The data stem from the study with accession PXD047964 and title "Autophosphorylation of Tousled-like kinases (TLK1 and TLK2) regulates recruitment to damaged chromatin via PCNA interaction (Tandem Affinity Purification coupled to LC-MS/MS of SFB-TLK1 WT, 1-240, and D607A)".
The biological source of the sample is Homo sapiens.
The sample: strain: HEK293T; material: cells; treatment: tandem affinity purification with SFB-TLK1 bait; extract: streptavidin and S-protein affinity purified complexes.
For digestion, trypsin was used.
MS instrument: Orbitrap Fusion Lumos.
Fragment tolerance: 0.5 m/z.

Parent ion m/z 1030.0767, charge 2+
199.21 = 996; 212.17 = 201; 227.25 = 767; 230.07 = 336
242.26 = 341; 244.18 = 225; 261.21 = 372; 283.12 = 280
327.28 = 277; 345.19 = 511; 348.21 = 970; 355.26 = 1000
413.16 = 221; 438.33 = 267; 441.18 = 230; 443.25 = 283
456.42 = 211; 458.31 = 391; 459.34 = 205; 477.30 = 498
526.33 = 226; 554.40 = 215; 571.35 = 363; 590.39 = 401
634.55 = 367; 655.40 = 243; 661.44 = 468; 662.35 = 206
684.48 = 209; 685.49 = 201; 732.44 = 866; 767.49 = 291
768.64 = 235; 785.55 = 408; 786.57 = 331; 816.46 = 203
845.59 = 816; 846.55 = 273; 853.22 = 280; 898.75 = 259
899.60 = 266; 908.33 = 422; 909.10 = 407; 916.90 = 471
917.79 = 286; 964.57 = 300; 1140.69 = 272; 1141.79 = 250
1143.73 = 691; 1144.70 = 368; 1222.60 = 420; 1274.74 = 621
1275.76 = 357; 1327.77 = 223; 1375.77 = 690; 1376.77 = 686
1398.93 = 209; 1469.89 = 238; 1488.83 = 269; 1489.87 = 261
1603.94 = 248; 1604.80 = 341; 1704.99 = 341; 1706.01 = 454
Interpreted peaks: 199.21 a2; 227.25 b2; 244.18 y2-17; 261.21 y2; 327.28 a3; 348.21 y3; 355.26 b3; 438.33 b4-18; 456.42 b4; 477.30 y4; 554.40 b5-17; 571.35 b5; 590.39 y5; 661.44 y6; 662.35 y6 13C; 684.48 b6; 732.44 y7; 767.49 b7-18; 785.55 b7; 845.59 y8; 846.55 y8 13C; 853.22 y15^2; 899.60 b8-17; 916.90 y16^2; 1143.73 y10; 1144.70 y10 13C; 1274.74 y11; 1275.76 y11 13C; 1327.77 b11; 1375.77 y12; 1376.77 y12 13C; 1398.93 b12; 1469.89 b13; 1488.83 y13; 1489.87 y13 13C; 1603.94 y14; 1704.99 y15
What it could be: {"IIQTDLTMLK(+57.02)LAALESNK": "moderate"}